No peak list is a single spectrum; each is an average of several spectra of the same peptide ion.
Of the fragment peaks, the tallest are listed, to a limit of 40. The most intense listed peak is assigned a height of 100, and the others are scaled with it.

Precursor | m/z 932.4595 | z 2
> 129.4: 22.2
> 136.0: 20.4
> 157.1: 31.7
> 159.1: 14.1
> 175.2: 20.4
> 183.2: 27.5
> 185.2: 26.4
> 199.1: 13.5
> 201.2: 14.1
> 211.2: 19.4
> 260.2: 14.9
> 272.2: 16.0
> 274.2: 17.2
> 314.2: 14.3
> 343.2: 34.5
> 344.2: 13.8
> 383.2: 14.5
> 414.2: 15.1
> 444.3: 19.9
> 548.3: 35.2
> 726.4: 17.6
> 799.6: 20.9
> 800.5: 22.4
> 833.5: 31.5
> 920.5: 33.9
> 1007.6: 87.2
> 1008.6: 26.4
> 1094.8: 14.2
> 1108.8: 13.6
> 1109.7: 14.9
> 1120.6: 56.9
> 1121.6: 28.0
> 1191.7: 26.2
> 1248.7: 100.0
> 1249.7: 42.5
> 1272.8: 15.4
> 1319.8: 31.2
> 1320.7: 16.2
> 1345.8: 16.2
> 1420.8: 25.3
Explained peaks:
| m/z | ion |
|---|---|
| 175.2 | y1+ +R |
| 548.3 | y4+ +ELM |
| 833.5 | y7+ +GLD |
| 920.5 | y8+ +S |
| 1007.6 | y9+ +S |
| 1120.6 | y10+ +L |
| 1191.7 | y11+ +A |
| 1248.7 | y12+ +G |
| 1319.8 | y13+ +A |
| 1420.8 | y14+ +T |
| 185.2 | b2+ +AL |
| 272.2 | b3+ +S |
| 444.3 | b5+ +GD |
| 726.4 | b9-H2O+ |
| 157.1 | a2+ |
| 1008.6 | y9+ 13C |
| 1121.6 | y10+ 13C |
| 1249.7 | y12+ 13C |
| 1320.7 | y13+ 13C |
Putative peptide: ALSGDTAGALSSGLDELMR
Chance of being right: 99%
Mods: none | Calculated mass: 1862.9044 Da | Bond coverage: 12 of 18

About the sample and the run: The sample originates from Zea mays. Fragmentation was carried out by HCD. Fragment m/z values are accurate only to about 0.5.